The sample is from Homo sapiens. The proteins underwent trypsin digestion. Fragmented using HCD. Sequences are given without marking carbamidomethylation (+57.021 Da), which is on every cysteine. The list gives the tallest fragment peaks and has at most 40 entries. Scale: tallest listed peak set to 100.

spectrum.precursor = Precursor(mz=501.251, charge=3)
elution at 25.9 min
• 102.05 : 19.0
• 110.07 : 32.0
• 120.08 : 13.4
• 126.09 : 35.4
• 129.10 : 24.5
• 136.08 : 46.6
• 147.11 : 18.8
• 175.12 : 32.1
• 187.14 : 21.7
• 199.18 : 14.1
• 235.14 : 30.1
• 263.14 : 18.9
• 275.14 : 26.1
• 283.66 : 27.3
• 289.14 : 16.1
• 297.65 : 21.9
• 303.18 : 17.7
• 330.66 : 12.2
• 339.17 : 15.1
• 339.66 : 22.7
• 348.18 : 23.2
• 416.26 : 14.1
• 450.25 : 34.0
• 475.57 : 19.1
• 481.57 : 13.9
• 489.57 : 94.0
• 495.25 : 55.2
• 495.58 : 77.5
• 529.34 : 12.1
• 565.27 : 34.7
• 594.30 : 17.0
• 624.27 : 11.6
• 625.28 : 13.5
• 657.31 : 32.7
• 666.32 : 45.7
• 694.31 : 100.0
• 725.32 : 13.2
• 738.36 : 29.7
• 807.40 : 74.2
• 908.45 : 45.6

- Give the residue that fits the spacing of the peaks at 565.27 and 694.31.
  The peaks are 129.04 apart, matching glutamate (E) with residue mass 129.04.

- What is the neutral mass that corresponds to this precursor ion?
  Taking the proton mass 1.00728 off the m/z and then multiplying by 3 gives 1500.731 Da.

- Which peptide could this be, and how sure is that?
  {"[Acetyl]-KGQTHTLEDFQR": "99%"}

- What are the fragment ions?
  m/z 175.12: y1
m/z 303.18: y2
m/z 450.25: y3
m/z 565.27: y4
m/z 694.31: y5
m/z 807.40: y6
m/z 908.45: y7
m/z 666.32: y11 2+
m/z 594.30: b5
m/z 297.65: b5 2+
m/z 348.18: b6 2+
m/z 657.31: y11-H2O 2+
m/z 289.14: b5-NH3 2+
m/z 339.66: b6-NH3 2+
m/z 495.25: prec-H2O 3+
m/z 495.58: prec-NH3 3+
m/z 102.05: imm. E
m/z 110.07: imm. H
m/z 120.08: imm. F

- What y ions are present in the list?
  y1, y2, y3, y4, y5, y6, y7 and y11.

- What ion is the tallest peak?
  m/z 694.31 corresponds to y5, i.e. the last 5 residues (EDFQR), charge 1+.

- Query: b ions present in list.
  b5 and b6.

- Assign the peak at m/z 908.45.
  The identity of the m/z 908.45 peak is y7: the last 7 residues (TLEDFQR), charge 1+.